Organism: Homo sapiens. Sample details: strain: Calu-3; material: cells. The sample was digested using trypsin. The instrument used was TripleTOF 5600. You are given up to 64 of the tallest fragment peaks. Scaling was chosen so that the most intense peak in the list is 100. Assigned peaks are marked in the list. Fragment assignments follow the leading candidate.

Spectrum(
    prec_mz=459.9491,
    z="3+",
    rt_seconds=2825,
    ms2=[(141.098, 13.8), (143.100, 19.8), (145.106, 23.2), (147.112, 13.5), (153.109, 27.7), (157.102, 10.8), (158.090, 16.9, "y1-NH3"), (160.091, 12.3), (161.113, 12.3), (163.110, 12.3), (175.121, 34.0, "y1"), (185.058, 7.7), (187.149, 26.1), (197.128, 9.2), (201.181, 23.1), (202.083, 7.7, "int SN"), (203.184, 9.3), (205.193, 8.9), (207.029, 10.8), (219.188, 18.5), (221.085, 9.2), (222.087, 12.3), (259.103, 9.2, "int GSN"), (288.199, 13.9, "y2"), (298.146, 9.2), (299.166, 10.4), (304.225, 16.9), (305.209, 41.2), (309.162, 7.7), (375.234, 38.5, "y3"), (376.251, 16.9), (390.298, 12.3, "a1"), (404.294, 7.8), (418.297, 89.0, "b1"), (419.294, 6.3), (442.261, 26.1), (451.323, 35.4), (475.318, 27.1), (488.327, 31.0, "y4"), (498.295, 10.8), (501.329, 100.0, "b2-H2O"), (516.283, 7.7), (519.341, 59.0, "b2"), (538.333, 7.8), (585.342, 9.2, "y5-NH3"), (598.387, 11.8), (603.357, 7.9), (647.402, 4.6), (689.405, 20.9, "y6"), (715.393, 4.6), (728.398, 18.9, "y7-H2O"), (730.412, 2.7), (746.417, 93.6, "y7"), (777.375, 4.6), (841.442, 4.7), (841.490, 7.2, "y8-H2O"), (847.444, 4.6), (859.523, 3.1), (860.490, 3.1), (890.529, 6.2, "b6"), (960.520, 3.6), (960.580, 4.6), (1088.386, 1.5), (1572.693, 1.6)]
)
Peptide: [iTRAQ8plex]-LTIGSNLSIR
Match confidence: 0.99
Theoretical neutral mass: 1376.8294 Da
Explained intensity: 50%
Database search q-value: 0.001
From protein: X-ray repair cross-complementing protein 5 (XRCC5, P13010)
Residues: 251-260
Observed mass: 1376.825 Da